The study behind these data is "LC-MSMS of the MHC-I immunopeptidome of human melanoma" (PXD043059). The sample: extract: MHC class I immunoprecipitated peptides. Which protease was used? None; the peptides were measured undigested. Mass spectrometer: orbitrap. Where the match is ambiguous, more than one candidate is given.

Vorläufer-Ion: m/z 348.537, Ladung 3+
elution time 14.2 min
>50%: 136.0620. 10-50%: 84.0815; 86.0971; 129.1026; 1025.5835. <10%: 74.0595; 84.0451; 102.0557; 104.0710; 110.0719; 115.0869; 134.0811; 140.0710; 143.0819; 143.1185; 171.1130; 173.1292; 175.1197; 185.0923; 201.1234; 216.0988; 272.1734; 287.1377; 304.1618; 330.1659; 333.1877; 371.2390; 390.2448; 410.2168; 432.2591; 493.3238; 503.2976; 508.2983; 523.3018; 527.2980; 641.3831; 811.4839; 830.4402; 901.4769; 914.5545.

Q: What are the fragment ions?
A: y1 +R (175.1197), y2 +E (304.1618), y3 +K (432.2591), y4 +A (503.2976), y8 (914.5545), y2-NH3 (287.1377), b4-H2O (410.2168), b5-H2O (523.3018), a1 (102.0557), imm(E-H2O) (84.0451), imm(K-NH3) (84.0815), imm(L/I) (86.0971)

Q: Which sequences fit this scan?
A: EARALAKER (prob. 0.99)

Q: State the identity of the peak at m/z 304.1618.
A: Peak m/z 304.1618 -> y2: the last 2 residues (ER), charge 1+.